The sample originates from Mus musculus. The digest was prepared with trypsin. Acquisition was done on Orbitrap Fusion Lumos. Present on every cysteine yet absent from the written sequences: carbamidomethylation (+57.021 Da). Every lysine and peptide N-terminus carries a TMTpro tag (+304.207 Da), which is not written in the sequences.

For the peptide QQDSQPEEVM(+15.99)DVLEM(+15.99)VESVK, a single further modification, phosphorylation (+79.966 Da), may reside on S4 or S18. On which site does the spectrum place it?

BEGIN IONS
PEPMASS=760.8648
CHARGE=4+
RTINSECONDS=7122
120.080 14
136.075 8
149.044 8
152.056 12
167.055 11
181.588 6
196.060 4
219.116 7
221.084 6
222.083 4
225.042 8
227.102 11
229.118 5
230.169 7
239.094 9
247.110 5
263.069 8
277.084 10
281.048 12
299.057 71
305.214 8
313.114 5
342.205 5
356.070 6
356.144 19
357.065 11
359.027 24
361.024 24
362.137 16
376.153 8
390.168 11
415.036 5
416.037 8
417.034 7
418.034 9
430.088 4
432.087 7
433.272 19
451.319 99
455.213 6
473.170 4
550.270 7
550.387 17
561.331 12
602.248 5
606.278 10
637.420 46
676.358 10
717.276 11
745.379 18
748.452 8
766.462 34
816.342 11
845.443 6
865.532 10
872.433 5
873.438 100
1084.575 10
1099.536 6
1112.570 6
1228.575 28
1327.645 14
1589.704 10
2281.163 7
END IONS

The site of modification is S4; the peptide is QQDS(+79.97)QPEEVM(+15.99)DVLEM(+15.99)VESVK. S4 accounts for y3 at 637.420, y4 at 766.462 and y5 at 865.532, which S18 cannot do.

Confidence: 99%
Fragment annotation:
- 219.12: internal VM(+15.99)-CO
- 227.10: internal PE
- 229.12: internal EV
- 247.11: internal VM(+15.99)
- 263.07: internal M(+15.99)D
- 277.08: internal EM(+15.99)
- 305.21: cleaved tag
- 356.14: internal PEE
- 362.14: internal VM(+15.99)D
- 376.15: internal EVM(+15.99)
- 390.17: internal LEM(+15.99)
- 433.27: b1
- 451.32: y1
- 455.21: internal PEEV
- 550.39: y2
- 561.33: b2
- 602.25: internal PEEVM(+15.99)
- 637.42: y3
- 676.36: b3
- 717.28: internal PEEVM(+15.99)D
- 745.38: b4-H3PO4
- 748.45: y4-H2O
- 766.46: y4
- 865.53: y5
- 873.44: b5-H3PO4
- 1228.58: b8-H3PO4
- 1327.65: b9-H3PO4
- 1589.70: b11-H3PO4